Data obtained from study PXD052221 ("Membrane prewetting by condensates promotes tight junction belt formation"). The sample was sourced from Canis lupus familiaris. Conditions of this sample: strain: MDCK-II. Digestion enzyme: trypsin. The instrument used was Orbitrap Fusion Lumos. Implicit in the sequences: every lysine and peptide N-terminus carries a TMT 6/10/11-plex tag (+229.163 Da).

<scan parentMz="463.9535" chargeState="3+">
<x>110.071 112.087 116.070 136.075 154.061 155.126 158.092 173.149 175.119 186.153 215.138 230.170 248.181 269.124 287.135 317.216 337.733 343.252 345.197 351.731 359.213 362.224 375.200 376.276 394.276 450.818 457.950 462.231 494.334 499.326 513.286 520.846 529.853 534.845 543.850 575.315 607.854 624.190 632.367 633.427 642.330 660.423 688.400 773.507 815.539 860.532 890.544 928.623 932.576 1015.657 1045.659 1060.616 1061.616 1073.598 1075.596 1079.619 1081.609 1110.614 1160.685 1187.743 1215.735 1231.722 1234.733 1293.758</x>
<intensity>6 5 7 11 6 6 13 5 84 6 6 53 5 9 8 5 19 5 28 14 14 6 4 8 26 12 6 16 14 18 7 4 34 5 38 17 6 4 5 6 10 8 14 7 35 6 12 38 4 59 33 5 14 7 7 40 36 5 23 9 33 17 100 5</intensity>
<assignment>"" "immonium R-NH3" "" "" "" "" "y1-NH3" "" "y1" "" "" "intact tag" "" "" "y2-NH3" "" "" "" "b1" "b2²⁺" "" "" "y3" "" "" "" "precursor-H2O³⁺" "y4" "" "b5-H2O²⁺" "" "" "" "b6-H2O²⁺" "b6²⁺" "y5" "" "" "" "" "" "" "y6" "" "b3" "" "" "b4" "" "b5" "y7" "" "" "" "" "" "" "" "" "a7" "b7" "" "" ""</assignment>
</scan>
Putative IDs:
#1 DKLLSAER | 0.99
Theoretical neutral mass: 1388.8393 Da | Matched intensity: 49% | Precursor neutral mass: 1388.839 Da | Order not shown by the fragments: none